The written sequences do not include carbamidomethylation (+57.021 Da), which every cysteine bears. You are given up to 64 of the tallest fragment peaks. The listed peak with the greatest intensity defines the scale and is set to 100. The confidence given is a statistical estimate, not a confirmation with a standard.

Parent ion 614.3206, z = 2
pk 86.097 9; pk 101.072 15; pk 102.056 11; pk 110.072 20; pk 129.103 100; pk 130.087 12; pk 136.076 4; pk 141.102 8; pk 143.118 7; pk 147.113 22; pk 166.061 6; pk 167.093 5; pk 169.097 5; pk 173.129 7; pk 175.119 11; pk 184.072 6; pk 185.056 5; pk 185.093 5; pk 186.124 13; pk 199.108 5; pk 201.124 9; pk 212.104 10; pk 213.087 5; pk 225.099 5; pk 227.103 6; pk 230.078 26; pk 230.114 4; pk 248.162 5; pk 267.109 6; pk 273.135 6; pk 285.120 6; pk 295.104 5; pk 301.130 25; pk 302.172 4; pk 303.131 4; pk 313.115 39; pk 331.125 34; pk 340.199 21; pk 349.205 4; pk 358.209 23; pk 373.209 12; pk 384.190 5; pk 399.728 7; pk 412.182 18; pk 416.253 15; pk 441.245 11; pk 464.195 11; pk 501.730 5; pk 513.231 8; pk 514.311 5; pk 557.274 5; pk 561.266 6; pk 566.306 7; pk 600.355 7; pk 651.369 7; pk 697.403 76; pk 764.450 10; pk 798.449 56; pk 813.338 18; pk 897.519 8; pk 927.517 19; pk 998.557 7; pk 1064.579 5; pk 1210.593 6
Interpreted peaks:
m/z 86.097: immonium L/I
m/z 110.072: immonium H
m/z 136.076: immonium Y
m/z 175.119: y1
m/z 273.135: a2
m/z 301.130: b2
m/z 464.195: b3
m/z 514.311: y5
m/z 651.369: y6
m/z 764.450: y7
m/z 927.517: y8
m/z 1064.579: y9
Candidates, best first:
- YHYIHGGKPR: confident, 99%
Modified residues: none
Theoretical neutral mass: 1226.6309 Da
Backbone bonds with an ion: 6 of 9
Protein match: Protein kinase C-binding protein NELL1 (Nell1, Q2VWQ2)
Protein positions: 127-136

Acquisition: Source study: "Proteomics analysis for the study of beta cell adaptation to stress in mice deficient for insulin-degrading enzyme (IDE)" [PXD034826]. Species: Mus musculus. Protease used: trypsin. The measurements were made on timsTOF. Where isotope peaks gave a fragment's charge, it was converted to its singly charged m/z.